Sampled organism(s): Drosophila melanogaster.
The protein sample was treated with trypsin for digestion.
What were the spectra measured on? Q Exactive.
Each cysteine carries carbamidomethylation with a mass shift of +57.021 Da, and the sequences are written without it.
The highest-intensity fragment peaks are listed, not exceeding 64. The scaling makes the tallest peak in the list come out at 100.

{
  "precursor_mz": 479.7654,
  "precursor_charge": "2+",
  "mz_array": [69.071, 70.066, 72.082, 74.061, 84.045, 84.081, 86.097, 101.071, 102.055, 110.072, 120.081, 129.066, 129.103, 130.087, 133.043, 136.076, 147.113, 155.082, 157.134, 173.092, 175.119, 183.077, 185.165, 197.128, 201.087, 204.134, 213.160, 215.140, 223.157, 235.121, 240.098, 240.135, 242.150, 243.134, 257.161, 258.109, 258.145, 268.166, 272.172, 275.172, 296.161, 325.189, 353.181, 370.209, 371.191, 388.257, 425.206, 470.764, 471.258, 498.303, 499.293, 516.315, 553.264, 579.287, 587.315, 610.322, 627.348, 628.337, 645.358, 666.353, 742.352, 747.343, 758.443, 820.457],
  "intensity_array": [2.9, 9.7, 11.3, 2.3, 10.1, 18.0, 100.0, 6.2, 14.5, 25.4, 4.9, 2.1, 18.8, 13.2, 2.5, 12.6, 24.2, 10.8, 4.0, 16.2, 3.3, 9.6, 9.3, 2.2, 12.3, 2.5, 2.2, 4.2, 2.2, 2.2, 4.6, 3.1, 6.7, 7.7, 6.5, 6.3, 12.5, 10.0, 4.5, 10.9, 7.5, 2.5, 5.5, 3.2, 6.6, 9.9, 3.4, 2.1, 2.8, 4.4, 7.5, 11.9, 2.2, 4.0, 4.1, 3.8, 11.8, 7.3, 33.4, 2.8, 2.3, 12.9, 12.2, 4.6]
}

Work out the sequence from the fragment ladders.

Precursor (2+) at m/z 479.7654: neutral mass 957.516 Da.

y series, read from the C-terminus, beginning at water plus a proton (19.018):
y1 147.113: +128.095 = K
y2 275.172: +128.059 = Q
y3 388.257: +113.085 = L/I
y4 516.315: +128.058 = Q
y5 645.358: +129.043 = E
y6 758.443: +113.085 = L/I
Last y ion to whole peptide (MH+): 200.08 = a gap that may be A + E (this step gives no order)

So far the sequence reads [gap 200.08]LEQLQK, with masses in place of the unread parts. Each L may be isoleucine.

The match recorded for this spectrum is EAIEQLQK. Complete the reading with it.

EA weighs 200.080, for the gap of 200.08.
Peptide mass: 957.513 Da (calculated).

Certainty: high
Ions assigned: 84.045 is Imm-E-H2O, 84.081 is Imm-K-NH3, 86.097 is Imm-L/I, 101.071 is Imm-Q, 102.055 is a_1, 129.103 is y_1-H2O, 130.087 is y_1-NH3, 147.113 is y_1, 173.092 is a_2, 183.077 is b_2-H2O, 201.087 is b_2, 215.140 is int(IE-CO), 240.098 is int(EQ-H2O), 242.150 is int(QL), 243.134 is int(IE), 257.161 is y_2-H2O, 258.109 is int(EQ), 258.145 is y_2-NH3, 275.172 is y_2, 296.161 is b_3-H2O, 353.181 is int(IEQ-H2O), 370.209 is int(QLQ), 371.191 is int(IEQ), 388.257 is y_3, 425.206 is b_4-H2O, 470.764 is precursor-H2O^2, 498.303 is y_4-H2O, 499.293 is y_4-NH3, 516.315 is y_4, 553.264 is b_5-H2O, 627.348 is y_5-H2O, 628.337 is y_5-NH3, 645.358 is y_5, 666.353 is b_6-H2O, 758.443 is y_6